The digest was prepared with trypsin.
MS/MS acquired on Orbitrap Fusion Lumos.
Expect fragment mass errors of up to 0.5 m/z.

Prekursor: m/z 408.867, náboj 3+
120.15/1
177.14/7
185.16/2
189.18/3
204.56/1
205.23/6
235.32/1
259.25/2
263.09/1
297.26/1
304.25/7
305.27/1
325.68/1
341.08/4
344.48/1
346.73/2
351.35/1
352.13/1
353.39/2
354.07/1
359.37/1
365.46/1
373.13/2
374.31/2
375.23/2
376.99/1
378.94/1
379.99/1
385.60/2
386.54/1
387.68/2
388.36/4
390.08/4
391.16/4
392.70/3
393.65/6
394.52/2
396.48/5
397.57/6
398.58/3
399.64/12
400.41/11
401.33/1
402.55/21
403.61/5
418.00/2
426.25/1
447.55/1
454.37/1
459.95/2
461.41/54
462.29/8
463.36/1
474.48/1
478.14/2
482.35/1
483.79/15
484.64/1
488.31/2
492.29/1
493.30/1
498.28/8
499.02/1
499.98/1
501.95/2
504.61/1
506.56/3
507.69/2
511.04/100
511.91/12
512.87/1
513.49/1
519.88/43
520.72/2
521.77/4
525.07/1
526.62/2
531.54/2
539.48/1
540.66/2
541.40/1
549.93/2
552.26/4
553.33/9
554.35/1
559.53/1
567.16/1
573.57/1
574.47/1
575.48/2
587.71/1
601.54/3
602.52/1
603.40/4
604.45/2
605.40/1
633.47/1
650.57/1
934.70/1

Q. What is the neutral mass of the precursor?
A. (m/z − 1.00728) × 3 = 1223.579 Da.

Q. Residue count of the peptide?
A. 11 amino acid residues.

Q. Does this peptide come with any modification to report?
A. No, nothing to report.

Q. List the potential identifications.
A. GFVSEEESGKR
Est. probability: 0.90

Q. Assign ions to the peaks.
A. 418.00 y7++, 461.41 y8++ +S, 511.04 y9++ +V, 205.23 b2 +GF, 304.25 b3 +V, 177.14 a2

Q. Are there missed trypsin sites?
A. 1 left uncut: after K10.